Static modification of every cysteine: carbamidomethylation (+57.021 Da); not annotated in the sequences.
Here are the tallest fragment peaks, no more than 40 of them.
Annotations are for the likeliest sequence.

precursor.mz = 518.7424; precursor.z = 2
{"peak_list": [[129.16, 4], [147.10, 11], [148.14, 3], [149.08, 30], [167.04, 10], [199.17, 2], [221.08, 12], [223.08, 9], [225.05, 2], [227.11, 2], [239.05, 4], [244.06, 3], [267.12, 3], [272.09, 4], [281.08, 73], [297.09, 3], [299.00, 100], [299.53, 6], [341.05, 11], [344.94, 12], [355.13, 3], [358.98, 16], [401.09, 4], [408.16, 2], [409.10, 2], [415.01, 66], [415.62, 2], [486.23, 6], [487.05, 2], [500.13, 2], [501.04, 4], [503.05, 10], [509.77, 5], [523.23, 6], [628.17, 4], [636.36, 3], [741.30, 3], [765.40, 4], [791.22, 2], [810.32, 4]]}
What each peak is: y1 +K at 147.10, y4 +NYV at 523.23, y5 +I at 636.36, y6 +E at 765.40, b2 +(-17.03)-QC at 272.09, b3 +E at 401.09, b5 +IN at 628.17, b6 +Y at 791.22, y1-H2O at 129.16, a2 at 244.06, a4 at 486.23, parent-H2O²⁺ at 509.77
Candidate sequences:
#1 (-17.03)-QCEINYVK	0.90
Mods: cyclisation to pyroglutamate on the N-terminus
Error: +0.7 ppm
Intensity explained: 12%
Source protein: Protein FRG1 (Frg1, P97376)
Organism: Mus musculus
Observed mass: 1035.470 Da

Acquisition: Species: Mus musculus. The digesting enzyme was trypsin. Instrument: Orbitrap Fusion Lumos, HCD. Fragments were measured at unit resolution, so match them within 0.5 m/z.